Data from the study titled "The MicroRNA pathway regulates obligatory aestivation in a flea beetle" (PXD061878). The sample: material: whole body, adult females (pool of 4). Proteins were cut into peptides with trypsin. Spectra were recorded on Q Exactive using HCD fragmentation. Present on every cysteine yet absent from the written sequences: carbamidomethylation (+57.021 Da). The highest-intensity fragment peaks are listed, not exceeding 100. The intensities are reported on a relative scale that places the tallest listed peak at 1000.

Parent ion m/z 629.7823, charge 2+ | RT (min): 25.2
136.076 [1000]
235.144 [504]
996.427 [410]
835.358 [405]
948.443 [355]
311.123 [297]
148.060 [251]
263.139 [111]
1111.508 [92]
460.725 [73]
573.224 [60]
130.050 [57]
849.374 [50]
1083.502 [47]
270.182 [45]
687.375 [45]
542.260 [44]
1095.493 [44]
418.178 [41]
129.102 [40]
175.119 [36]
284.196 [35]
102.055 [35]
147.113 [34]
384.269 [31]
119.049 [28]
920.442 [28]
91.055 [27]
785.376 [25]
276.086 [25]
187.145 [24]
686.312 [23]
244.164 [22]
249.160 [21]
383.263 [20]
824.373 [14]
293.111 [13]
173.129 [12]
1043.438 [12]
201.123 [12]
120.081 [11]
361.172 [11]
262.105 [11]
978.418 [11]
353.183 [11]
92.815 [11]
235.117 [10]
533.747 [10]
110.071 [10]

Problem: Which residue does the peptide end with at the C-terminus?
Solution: Glutamate (E)

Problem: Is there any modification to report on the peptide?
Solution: No, there is none to report.

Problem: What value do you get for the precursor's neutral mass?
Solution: That works out to 1257.550 Da: (m/z − 1.00728) × 2.

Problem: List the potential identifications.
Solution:
1. YVGDREDIYE: very high

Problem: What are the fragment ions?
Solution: 102.055 [imm. E], 130.050 [y1-H2O], 136.076 [imm. Y], 148.060 [y1], 235.144 [a2], 263.139 [b2], 293.111 [y2-H2O], 311.123 [y2], 418.178 [b7²⁺], 824.373 [y6], 835.358 [b7], 920.442 [a8], 948.443 [b8], 978.418 [y8-H2O], 996.427 [y8], 1095.493 [y9], 1111.508 [b9]